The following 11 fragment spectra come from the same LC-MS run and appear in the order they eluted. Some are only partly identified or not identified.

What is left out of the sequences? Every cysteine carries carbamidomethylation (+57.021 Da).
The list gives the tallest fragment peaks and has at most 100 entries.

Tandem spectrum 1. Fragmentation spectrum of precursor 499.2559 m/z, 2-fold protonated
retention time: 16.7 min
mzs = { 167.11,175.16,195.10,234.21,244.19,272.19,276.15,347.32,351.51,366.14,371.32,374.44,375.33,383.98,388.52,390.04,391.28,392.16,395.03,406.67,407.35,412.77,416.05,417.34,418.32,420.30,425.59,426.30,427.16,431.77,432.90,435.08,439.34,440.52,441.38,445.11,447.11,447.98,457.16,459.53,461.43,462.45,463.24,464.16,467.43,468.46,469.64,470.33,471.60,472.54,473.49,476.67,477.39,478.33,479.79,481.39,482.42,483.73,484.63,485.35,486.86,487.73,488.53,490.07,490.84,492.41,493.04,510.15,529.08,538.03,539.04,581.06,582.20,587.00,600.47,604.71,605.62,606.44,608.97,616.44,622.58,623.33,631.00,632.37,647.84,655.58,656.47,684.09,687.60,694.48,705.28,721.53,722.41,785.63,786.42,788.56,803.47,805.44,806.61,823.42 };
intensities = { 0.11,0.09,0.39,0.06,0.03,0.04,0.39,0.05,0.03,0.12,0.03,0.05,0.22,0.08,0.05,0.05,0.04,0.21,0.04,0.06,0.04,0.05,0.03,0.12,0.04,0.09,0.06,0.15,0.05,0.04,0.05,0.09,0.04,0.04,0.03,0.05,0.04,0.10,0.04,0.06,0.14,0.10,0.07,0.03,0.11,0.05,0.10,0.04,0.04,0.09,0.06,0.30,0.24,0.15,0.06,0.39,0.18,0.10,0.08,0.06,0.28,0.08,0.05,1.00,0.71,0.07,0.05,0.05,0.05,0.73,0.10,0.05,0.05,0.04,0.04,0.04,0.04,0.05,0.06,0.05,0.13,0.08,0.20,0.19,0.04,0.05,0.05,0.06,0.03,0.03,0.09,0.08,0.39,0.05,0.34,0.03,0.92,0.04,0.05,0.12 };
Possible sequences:
- M(ox)KEAFVEK 0.90
Matched peaks: 276.15 [y2 or b2] | 375.33 [y3] | 490.07 [precursor-H2O^2] | 722.41 [y6] | 823.42 [a7]

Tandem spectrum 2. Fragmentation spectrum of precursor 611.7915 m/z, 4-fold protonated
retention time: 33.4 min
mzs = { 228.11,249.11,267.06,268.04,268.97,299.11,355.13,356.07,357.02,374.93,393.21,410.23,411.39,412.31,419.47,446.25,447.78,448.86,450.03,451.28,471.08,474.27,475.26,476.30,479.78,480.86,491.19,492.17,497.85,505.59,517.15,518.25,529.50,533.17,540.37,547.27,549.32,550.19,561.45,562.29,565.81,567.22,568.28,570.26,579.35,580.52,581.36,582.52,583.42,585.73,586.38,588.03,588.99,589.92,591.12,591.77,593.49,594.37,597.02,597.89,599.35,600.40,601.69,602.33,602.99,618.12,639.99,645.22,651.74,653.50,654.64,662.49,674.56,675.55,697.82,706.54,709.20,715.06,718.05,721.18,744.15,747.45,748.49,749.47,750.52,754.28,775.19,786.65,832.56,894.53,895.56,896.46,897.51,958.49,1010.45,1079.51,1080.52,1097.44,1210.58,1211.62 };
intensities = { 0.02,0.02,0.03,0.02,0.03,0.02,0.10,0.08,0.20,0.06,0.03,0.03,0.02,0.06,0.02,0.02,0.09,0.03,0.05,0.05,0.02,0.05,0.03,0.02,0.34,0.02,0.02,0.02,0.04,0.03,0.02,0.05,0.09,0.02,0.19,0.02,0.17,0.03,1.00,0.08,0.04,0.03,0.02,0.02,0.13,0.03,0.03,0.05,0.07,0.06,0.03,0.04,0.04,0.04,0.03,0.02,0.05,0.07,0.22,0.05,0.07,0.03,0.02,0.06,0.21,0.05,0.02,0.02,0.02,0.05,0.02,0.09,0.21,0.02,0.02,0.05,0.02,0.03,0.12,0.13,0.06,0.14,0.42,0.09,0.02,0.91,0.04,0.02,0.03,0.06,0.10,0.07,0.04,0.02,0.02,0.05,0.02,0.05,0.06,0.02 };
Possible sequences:
- AIVAHCEDNSLIYGGAM(ox)HEGKR 0.99
Matched peaks: 355.13 [b4] | 479.78 [y9^2] | 492.17 [b5] | 540.37 [b10-H2O^2] | 549.32 [b10^2] | 561.45 [y10^2] | 597.02 [b11-H2O^2] | 662.49 [b12^2] | 674.56 [y12^2] | 718.05 [y13^2] | 721.18 [y19^3] | 754.28 [y20^3] | 832.56 [y15^2] | 958.49 [y9] | 1010.45 [b9] | 1079.51 [b10-H2O] | 1080.52 [b10-H2O iso1] | 1097.44 [b10] | 1210.58 [b11] | 1211.62 [b11 iso1]

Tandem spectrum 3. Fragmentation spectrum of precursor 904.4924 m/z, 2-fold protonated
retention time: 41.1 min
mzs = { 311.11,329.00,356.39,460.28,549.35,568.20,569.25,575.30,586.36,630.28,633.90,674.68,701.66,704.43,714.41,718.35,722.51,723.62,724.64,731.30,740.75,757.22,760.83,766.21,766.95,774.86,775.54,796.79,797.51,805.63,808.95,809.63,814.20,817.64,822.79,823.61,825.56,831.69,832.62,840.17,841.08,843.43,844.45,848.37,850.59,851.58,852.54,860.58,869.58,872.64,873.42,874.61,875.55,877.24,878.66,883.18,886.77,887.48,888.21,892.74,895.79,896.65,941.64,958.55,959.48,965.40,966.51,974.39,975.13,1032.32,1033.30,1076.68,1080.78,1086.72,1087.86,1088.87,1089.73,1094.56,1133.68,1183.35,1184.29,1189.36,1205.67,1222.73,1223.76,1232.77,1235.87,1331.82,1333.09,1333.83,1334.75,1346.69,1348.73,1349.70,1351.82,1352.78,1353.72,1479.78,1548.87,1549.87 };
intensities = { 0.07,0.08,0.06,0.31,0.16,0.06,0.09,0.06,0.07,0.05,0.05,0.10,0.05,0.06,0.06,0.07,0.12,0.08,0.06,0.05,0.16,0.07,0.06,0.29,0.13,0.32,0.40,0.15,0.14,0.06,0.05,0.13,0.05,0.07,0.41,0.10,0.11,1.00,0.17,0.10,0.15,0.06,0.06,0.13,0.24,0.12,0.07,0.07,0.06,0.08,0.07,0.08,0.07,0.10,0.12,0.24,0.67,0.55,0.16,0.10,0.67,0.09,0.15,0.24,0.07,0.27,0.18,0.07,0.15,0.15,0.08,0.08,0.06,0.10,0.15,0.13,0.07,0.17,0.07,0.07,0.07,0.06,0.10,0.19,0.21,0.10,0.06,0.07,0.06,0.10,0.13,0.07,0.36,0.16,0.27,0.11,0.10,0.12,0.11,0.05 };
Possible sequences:
- DADASLGYAIKKDSIIK 0.55
- INTKTYEDIKNELVK 0.15
- something else 0.30
The evidence is split between these peptides.
Matched peaks (first sequence): 356.39 [y3-NH3] | 460.28 [y4 or b5] | 575.30 [y5] | 630.28 [b7] | 774.86 [b15^2] | 831.69 [y7] | 832.62 [y7 iso1] | 895.79 [precursor-H2O^2] | 1235.87 [y11] | 1348.73 [y12 or b13] | 1548.87 [b15] | 1549.87 [b15 iso1]

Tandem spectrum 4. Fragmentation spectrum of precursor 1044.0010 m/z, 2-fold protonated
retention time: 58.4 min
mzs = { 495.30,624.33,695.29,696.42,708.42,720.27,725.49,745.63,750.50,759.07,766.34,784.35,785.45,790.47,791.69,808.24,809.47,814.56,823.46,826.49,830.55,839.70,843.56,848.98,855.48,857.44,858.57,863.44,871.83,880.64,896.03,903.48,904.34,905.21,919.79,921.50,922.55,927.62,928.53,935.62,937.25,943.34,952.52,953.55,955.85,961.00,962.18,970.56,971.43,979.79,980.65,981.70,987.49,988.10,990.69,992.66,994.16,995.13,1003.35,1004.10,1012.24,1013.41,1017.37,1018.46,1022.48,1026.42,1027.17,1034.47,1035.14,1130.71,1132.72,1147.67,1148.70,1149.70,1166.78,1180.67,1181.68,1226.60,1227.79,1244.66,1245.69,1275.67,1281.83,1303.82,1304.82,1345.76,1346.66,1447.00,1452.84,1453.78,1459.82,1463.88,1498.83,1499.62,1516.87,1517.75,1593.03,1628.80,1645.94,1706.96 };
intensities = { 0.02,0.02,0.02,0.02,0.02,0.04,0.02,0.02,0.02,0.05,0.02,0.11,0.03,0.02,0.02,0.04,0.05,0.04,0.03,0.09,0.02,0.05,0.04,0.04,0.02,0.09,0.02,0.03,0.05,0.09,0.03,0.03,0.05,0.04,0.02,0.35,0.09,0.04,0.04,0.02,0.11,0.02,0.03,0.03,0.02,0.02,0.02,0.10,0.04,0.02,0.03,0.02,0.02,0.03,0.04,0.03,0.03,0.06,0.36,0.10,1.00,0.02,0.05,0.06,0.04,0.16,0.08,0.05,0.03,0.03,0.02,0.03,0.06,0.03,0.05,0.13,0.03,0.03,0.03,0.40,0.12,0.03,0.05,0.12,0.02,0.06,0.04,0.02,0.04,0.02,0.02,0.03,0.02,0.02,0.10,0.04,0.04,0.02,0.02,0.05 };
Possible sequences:
- LTLNEGNTPLIHCENM(ox)SK 0.99
Matched peaks: 495.30 [y4] | 624.33 [y5] | 725.49 [b7-NH3] | 784.35 [y6] | 785.45 [y6 iso1] | 823.46 [y14^2] | 826.49 [b8-NH3] | 843.56 [b8] | 880.64 [y15^2] | 903.48 [y7-H2O] | 921.50 [y7] | 937.25 [y16^2] | 1034.47 [y8] | 1035.14 [precursor-H2O^2] | 1147.67 [y9] | 1148.70 [b11-H2O] | 1166.78 [b11] | 1226.60 [y10-H2O] | 1227.79 [y10-H2O iso1] | 1244.66 [y10] | 1245.69 [y10 iso1] | 1303.82 [b12] | 1304.82 [b12 iso1] | 1345.76 [y11] | 1346.66 [y11 iso1] | 1463.88 [b13] | 1498.83 [y13-H2O] | 1516.87 [y13] | 1517.75 [y13 iso1] | 1593.03 [b14] | 1628.80 [y14-NH3] | 1645.94 [y14] | 1706.96 [b15]

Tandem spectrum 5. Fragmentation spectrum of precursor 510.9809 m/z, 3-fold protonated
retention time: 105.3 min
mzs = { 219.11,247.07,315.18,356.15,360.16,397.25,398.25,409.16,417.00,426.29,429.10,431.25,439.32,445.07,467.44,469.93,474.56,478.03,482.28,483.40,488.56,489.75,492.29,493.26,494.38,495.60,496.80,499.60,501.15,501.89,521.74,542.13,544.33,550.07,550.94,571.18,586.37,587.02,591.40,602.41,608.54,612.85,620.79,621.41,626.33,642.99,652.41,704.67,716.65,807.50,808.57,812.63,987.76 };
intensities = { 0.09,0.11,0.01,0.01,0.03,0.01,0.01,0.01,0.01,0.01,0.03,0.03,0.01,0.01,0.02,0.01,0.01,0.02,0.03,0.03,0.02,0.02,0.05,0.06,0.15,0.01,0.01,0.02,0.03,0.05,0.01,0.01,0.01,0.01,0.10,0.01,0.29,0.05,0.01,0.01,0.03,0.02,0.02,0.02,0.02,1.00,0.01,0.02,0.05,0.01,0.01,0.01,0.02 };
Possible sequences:
- VFIALPPLYKLEK 0.99
Matched peaks: 219.11 [a2] | 247.07 [b2] | 360.16 [b3] | 429.10 [y11^3] | 431.25 [b4] | 494.38 [y8^2] | 550.94 [y9^2] | 586.37 [y10^2] | 642.99 [y11^2] | 716.65 [y12^2]

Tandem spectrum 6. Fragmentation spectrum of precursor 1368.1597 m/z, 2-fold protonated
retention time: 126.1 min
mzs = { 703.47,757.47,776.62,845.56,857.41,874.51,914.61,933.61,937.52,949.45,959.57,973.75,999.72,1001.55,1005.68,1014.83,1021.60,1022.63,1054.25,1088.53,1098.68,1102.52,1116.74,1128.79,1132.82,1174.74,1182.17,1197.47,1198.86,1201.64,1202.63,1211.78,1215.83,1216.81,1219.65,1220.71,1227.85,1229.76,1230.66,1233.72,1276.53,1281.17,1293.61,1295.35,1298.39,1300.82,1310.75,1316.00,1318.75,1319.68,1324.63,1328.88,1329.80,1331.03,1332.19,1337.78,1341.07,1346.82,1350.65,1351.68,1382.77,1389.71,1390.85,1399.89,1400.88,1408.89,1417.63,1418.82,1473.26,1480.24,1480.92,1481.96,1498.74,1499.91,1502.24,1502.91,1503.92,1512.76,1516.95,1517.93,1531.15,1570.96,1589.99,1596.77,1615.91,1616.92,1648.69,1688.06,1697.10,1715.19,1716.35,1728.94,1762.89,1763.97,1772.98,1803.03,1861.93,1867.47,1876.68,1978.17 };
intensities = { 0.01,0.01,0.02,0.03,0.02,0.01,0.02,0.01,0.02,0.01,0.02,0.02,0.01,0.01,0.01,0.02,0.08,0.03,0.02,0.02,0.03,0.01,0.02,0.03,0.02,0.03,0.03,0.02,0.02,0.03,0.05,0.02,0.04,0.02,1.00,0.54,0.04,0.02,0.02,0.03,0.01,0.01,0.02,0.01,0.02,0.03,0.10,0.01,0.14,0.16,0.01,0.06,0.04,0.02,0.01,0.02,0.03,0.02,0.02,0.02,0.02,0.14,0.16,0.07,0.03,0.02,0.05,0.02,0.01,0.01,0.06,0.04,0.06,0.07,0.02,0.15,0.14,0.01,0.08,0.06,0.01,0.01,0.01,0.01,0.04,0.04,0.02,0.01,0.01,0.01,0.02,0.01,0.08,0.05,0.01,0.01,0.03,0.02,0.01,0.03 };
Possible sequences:
- VSTTPDASDVFIIAVPTPNNDDQYR 0.90
Matched peaks: 1021.60 [y8] | 1022.63 [y8 iso1] | 1201.64 [y10-H2O] | 1202.63 [y10-NH3] | 1219.65 [y10] | 1220.71 [y10 iso1] | 1233.72 [b12] | 1300.82 [y11-H2O] | 1318.75 [y11] | 1328.88 [b13-H2O] | 1329.80 [b13-H2O iso1] | 1389.71 [y12] | 1399.89 [b14-H2O] | 1400.88 [b14-H2O iso1] | 1417.63 [b14] | 1418.82 [b14 iso1] | 1498.74 [b15-H2O] | 1502.91 [y13] | 1503.92 [y13 iso1] | 1516.95 [b15] | 1517.93 [b15 iso1] | 1615.91 [y14] | 1616.92 [y14 iso1] | 1762.89 [y15] | 1763.97 [y15 iso1] | 1861.93 [y16]

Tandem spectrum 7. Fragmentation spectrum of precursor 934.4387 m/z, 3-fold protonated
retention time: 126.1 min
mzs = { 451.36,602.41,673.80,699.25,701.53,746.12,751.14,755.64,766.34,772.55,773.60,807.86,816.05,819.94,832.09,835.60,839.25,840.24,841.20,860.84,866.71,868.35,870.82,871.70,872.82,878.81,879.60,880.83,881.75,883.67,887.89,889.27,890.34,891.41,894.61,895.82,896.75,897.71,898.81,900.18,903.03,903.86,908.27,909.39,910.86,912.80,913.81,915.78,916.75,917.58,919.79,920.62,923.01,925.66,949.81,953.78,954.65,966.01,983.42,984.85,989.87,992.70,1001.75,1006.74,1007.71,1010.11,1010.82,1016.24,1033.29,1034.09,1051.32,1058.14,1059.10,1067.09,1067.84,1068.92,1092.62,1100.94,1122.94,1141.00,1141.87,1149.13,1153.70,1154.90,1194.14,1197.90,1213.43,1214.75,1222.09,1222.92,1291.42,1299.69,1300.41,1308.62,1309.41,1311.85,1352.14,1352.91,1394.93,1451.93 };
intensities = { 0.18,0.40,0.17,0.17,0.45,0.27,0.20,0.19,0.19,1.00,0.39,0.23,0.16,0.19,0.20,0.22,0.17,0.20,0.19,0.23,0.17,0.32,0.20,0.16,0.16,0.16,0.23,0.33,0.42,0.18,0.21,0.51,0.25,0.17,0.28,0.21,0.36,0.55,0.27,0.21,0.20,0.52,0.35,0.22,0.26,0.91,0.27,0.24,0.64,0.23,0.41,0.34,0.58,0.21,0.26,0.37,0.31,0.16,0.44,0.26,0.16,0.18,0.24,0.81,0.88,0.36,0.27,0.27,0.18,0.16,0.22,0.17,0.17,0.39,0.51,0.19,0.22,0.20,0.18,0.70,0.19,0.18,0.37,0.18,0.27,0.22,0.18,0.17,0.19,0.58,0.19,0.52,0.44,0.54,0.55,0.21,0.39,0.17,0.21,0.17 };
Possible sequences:
- VSGDYFNLIDHNDGTM(ox)SFAVADVIGK 0.99
Matched peaks: 602.41 [y6] | 701.53 [y7] | 746.12 [b13^2] | 772.55 [y8] | 773.60 [y8 iso1] | 919.79 [y9] | 953.78 [y18^2] | 1006.74 [y10] | 1010.11 [y19^2] | 1051.32 [b19^2] | 1067.09 [y20^2] | 1141.00 [y21^2] | 1153.70 [y11] | 1154.90 [y11 iso1] | 1222.09 [y22^2] | 1299.69 [b24^2] | 1311.85 [y13]

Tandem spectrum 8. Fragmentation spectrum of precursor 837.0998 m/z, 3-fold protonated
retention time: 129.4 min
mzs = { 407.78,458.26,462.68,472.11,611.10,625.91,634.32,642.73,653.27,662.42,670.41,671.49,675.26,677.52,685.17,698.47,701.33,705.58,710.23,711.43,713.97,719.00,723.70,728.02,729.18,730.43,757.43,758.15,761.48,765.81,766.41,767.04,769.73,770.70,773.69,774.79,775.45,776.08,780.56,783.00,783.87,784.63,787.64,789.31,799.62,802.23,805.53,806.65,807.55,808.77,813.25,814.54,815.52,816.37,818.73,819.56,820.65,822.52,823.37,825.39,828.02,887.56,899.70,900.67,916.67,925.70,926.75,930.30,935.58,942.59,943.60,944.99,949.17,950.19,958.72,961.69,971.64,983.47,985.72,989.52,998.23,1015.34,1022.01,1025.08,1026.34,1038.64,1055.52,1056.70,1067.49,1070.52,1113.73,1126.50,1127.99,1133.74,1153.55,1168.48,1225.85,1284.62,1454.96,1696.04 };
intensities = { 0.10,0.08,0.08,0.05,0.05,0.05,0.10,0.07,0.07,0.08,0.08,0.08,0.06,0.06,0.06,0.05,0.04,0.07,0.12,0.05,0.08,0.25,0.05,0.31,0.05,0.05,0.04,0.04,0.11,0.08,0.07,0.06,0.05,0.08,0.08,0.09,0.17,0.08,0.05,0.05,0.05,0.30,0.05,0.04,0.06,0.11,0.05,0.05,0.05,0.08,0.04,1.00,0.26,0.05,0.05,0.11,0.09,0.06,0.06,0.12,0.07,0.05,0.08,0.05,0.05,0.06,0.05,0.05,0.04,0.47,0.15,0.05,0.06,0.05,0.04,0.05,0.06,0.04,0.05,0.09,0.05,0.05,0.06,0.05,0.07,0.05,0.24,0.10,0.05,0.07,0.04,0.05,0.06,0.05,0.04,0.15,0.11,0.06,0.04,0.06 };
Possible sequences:
- DIHESICQSTLGLLQPQMGLLR 0.90
Matched peaks: 407.78 [y7^2] | 458.26 [y4] | 662.42 [b12-H2O^2] | 671.49 [b12^2] | 719.00 [b13-H2O^2] | 728.02 [b13^2] | 761.48 [y20^3] | 775.45 [b14-H2O^2] | 784.63 [b14^2] | 814.54 [y7] | 815.52 [y7 iso1] | 828.02 [y15^2] | 942.59 [y8] | 943.60 [y8 iso1] | 983.47 [b8] | 1055.52 [y9] | 1056.70 [y9 iso1] | 1070.52 [b9] | 1153.55 [b10-H2O] | 1168.48 [b21^2 or y10] | 1225.85 [y11] | 1284.62 [b11] | 1696.04 [b15]

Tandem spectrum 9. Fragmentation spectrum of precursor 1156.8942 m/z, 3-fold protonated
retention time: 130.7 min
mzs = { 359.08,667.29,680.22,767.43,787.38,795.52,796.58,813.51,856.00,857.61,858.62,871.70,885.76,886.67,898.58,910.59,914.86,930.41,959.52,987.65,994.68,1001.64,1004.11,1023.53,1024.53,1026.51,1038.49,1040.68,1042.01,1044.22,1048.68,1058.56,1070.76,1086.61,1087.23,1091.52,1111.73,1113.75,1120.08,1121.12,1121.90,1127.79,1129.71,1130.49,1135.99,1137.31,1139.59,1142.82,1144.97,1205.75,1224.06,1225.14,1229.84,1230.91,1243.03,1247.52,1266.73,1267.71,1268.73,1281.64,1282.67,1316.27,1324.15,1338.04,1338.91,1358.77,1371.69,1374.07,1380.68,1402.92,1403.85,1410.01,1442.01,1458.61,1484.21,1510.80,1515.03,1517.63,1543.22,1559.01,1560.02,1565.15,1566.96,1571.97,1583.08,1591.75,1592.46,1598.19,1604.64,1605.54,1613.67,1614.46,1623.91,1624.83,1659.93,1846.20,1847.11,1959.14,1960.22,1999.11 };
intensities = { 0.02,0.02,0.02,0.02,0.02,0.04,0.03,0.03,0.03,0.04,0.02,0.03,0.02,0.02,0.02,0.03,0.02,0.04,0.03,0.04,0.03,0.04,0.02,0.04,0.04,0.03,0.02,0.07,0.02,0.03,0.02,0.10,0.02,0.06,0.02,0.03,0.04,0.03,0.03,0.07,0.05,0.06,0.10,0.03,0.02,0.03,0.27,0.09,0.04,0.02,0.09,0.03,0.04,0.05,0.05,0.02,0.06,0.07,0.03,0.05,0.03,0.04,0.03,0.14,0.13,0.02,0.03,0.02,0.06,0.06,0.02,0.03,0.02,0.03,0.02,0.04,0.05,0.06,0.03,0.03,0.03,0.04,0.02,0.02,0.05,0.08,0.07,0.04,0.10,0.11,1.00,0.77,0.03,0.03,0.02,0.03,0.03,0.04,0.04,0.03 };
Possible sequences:
- TPFRELIEQDESITSVLTKEELDECFDPK 0.99
Matched peaks: 359.08 [y3] | 857.61 [b7] | 858.62 [b7 iso1] | 1023.53 [y8] | 1224.06 [b21^2] | 1281.64 [y10] | 1282.67 [y10 iso1] | 1338.04 [b23^2] | 1358.77 [b11] | 1484.21 [y25^2] | 1510.80 [y12] | 1604.64 [b27-H2O^2 or b27-NH3^2] | 1613.67 [b27^2] | 1659.93 [b14] | 1959.14 [b17] | 1960.22 [b17 iso1]

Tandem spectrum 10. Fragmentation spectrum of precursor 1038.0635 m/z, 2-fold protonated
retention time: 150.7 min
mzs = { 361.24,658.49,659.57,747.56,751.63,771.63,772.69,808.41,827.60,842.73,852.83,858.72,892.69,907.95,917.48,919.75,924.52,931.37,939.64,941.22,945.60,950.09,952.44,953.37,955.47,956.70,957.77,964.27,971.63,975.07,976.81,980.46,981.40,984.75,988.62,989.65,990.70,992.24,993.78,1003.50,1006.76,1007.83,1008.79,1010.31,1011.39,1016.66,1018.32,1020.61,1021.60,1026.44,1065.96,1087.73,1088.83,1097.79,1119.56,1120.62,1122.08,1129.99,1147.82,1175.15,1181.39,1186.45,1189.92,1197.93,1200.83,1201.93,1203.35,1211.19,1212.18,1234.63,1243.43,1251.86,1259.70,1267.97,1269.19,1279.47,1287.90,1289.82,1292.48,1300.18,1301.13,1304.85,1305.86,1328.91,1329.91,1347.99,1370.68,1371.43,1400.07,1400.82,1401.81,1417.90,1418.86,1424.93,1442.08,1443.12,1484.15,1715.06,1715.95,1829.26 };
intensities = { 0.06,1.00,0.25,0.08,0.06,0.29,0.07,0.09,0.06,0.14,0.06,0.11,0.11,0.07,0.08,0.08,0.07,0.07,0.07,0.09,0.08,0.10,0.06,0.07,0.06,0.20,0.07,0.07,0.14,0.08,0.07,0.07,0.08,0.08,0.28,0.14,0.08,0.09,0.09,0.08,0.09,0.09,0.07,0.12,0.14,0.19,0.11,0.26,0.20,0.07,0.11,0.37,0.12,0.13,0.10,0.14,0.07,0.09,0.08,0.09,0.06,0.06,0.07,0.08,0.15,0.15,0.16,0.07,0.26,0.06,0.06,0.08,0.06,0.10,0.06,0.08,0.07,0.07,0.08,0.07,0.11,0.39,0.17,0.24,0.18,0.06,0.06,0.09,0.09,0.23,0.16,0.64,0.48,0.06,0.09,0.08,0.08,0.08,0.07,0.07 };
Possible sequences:
- DINQYIQIMNALPSIITK 0.99
Matched peaks: 361.24 [y3] | 658.49 [y6] | 659.57 [y6 iso1] | 747.56 [b6] | 771.63 [y7] | 772.69 [y7 iso1] | 842.73 [y8] | 939.64 [y9-NH3] | 956.70 [y9] | 957.77 [y9 iso1] | 971.63 [b8-NH3] | 988.62 [b8] | 989.65 [b8 iso1] | 1087.73 [y10] | 1088.83 [y10 iso1] | 1119.56 [b9] | 1200.83 [y11] | 1304.85 [b11] | 1305.86 [b11 iso1] | 1328.91 [y12] | 1329.91 [y12 iso1] | 1400.82 [b12-NH3] | 1401.81 [b12-NH3 iso1] | 1417.90 [b12] | 1418.86 [b12 iso1] | 1424.93 [y13-NH3] | 1442.08 [y13] | 1443.12 [y13 iso1] | 1715.06 [b15 or y15-H2O] | 1829.26 [y16-H2O]

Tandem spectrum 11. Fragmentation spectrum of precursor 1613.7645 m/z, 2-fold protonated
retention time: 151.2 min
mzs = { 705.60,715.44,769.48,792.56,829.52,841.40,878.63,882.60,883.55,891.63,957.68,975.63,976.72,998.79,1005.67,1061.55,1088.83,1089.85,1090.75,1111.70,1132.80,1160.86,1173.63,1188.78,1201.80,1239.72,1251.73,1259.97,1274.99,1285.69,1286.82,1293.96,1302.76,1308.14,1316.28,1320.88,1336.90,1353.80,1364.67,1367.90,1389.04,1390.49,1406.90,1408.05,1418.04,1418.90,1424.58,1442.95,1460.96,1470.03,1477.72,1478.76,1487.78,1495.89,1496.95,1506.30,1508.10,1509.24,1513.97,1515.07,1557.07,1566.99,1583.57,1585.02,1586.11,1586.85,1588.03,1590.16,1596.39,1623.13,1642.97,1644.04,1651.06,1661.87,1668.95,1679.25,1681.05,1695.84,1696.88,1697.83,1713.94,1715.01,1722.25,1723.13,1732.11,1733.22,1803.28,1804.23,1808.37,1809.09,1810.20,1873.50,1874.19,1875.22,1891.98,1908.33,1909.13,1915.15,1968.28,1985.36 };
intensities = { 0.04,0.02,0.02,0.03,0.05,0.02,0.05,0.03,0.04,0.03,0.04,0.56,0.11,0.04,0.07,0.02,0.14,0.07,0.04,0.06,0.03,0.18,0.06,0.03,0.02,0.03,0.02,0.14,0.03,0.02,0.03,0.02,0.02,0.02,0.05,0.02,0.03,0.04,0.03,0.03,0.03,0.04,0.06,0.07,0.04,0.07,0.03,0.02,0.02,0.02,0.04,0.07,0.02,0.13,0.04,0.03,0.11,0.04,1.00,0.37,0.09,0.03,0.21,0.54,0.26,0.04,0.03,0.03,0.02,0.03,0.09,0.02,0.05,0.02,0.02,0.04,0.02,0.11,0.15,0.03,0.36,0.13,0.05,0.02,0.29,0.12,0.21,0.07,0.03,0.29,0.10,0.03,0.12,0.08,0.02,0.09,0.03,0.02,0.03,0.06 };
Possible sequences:
- NPDNYFMDVEQAAFAPTNIIPGLDFSPDK 0.90
Matched peaks: 878.63 [y8] | 882.60 [b7] | 957.68 [y9-H2O] | 975.63 [y9] | 976.72 [y9 iso1] | 1088.83 [y10] | 1089.85 [y10 iso1] | 1201.80 [y11] | 1353.80 [b11] | 1406.90 [b12-H2O] | 1477.72 [b13-H2O] | 1478.76 [b13-NH3] | 1495.89 [b13] | 1513.97 [y14] | 1515.07 [y14 iso1] | 1557.07 [y28^2] | 1566.99 [y15-H2O] | 1585.02 [y15] | 1586.11 [y15 iso1] | 1642.97 [b14] | 1644.04 [b14 iso1] | 1695.84 [b15-H2O] | 1696.88 [b15-NH3] | 1697.83 [b15-NH3 iso1] | 1713.94 [b15] | 1715.01 [b15 iso1] | 1732.11 [y16] | 1733.22 [y16 iso1] | 1803.28 [y17] | 1804.23 [y17 iso1] | 1874.19 [y18] | 1875.22 [y18 iso1]

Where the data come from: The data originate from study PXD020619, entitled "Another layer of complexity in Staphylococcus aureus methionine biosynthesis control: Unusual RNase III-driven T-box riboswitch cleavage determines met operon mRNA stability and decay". The sample was prepared from Staphylococcus aureus subsp. aureus str. Newman. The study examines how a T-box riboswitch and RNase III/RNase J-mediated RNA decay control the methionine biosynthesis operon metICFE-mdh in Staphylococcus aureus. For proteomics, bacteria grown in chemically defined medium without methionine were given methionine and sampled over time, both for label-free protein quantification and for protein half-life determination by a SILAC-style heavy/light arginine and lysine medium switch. Experimental condition: strain: Newman; material: cells; medium: chemically defined medium without methionine; treatment: methionine addition after methionine deprivation; dose: 10 mM methionine; time: 60 min after methionine addition; method: Orbitrap Elite, label-free. The enzyme used for digestion was trypsin. Fragmentation = CID. MS2 resolution: low (0.5 m/z tolerance).